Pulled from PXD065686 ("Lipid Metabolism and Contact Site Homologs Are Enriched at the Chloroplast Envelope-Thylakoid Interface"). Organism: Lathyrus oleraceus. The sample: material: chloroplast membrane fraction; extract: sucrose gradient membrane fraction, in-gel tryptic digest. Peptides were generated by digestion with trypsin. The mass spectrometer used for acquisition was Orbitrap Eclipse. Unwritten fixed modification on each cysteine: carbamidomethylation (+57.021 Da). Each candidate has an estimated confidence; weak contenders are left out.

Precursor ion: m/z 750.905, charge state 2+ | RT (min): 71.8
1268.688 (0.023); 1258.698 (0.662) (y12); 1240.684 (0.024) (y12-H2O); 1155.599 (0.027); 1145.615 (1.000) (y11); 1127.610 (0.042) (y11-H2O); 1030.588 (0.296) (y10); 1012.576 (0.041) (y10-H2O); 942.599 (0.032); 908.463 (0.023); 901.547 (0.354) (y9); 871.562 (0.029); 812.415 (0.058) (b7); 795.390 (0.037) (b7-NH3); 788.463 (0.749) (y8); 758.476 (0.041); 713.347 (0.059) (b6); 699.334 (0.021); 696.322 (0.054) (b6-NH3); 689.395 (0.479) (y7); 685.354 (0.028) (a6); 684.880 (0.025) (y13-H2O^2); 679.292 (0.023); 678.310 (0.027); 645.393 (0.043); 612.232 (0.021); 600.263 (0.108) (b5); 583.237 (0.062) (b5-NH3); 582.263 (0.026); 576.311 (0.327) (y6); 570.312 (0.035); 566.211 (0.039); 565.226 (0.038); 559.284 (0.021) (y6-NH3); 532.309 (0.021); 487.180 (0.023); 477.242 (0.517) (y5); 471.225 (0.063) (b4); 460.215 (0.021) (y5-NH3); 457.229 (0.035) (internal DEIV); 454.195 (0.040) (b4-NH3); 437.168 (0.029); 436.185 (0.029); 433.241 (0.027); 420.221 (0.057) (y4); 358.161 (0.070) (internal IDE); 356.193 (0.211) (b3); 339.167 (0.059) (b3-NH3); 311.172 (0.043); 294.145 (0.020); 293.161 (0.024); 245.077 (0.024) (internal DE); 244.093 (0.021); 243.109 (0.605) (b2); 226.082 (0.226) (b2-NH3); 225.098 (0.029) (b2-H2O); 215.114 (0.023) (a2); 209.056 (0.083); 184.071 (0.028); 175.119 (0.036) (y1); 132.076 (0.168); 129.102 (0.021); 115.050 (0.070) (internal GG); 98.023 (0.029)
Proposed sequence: NQIDEIVLVGGSTR - 0.99
PTMs: none
Calculated mass: 1499.7944 Da
Cleavages seen: 10 of 13
Precursor neutral mass: 1499.795 Da
Order not fixed by the main ion series: N1-Q2, G11-T13